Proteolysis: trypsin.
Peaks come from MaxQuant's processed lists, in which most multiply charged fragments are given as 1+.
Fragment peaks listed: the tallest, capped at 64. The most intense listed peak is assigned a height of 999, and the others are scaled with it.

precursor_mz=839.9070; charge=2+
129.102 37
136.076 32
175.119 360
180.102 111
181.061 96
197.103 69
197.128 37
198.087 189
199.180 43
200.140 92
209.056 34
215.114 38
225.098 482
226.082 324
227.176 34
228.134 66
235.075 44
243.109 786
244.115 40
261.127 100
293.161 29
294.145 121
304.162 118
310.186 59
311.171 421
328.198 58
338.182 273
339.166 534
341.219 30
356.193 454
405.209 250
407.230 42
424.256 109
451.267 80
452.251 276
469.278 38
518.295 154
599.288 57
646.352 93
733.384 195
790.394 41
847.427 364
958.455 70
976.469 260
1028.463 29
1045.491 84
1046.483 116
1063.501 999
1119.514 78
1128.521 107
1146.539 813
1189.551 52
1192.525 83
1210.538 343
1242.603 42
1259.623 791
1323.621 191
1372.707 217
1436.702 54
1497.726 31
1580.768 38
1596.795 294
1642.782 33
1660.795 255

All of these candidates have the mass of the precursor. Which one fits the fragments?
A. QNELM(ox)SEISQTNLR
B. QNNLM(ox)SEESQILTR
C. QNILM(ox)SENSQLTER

Choose C, QNILM(ox)SENSQLTER. Matched ions (b and y): 3 for A, 3 for B and 15 for C.

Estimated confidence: almost certain
Ions assigned: 175.119 -> y1 | 199.180 -> internal IL-CO | 200.140 -> internal NI-CO | 215.114 -> a2 | 225.098 -> b2-H2O | 226.082 -> b2-NH3 | 227.176 -> internal IL | 228.134 -> internal NI | 235.075 -> internal M(ox)S | 243.109 -> b2 | 261.127 -> internal LM(ox) | 304.162 -> y2 | 328.198 -> a3 | 338.182 -> b3-H2O | 339.166 -> b3-NH3 | 341.219 -> internal NIL | 356.193 -> b3 | 405.209 -> y3 | 451.267 -> b4-H2O | 452.251 -> b4-NH3 | 469.278 -> b4 | 518.295 -> y4 | 599.288 -> b5-NH3 | 646.352 -> y5 | 733.384 -> y6 | 847.427 -> y7 | 958.455 -> y8-H2O | 976.469 -> y8 | 1045.491 -> y9-H2O | 1046.483 -> y9-NH3 | 1063.501 -> y9 | 1146.539 -> y10-CH4SO | 1192.525 -> y10-H2O | 1210.538 -> y10 | 1259.623 -> y11-CH4SO | 1323.621 -> y11 | 1372.707 -> y12-CH4SO | 1436.702 -> y12